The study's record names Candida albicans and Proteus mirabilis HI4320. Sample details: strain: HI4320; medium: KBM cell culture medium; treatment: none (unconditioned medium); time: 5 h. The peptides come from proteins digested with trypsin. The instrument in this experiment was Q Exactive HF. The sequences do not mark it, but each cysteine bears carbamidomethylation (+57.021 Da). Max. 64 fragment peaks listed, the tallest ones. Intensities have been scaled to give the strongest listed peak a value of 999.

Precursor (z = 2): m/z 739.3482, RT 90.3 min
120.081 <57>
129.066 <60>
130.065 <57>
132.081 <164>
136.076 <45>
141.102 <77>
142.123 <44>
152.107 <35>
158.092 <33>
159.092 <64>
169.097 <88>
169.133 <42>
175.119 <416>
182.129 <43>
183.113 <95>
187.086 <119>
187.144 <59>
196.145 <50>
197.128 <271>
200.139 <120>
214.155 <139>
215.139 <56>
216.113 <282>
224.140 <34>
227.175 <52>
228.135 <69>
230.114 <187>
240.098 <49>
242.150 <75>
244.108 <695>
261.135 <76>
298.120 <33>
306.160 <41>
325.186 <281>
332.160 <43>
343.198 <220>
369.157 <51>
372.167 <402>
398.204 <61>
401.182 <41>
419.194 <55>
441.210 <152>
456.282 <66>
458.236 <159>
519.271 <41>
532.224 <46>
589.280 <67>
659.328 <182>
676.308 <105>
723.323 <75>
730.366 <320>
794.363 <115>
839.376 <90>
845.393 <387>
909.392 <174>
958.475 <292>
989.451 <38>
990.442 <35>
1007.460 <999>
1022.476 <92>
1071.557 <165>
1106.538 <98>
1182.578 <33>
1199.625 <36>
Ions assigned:
  175.119 y1
  458.236 y4
  589.280 y5
  676.308 y6
  839.376 y7
  1007.460 y9
  1106.538 y10
  244.108 b2
  372.167 b3
  158.092 y1-NH3
  441.210 y4-NH3
  989.451 y9-H2O
  990.442 y9-NH3
  216.113 a2
  141.102 int. PA-CO
  169.097 int. PA
  169.133 int. VP-CO
  197.128 int. VP
  200.139 int. QV-CO
  228.135 int. QV
  325.186 int. QVP
  332.160 int. PAY
  419.194 int. PAYS
  136.076 imm Y
  159.092 imm W
Match: GWQVPAYSMPADR, 0.99
PTMs: none | Calculated mass: 1476.6820 Da | Precursor mass error: -0.1 ppm | Cleavages seen: 8 of 12 | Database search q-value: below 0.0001 | From protein: Glutamate decarboxylase (gadB, B4EWN7) | Organism: Proteus mirabilis
Likely interfering peptide: LTQLLDAGM(+15.99)NVMR, charge 2, m/z 739.38; its peaks: b2 215.139, y2 306.160, b3 343.198, b4 456.282, y4 519.271, y6 723.323, y7 794.363, y8 909.392, y9 1022.476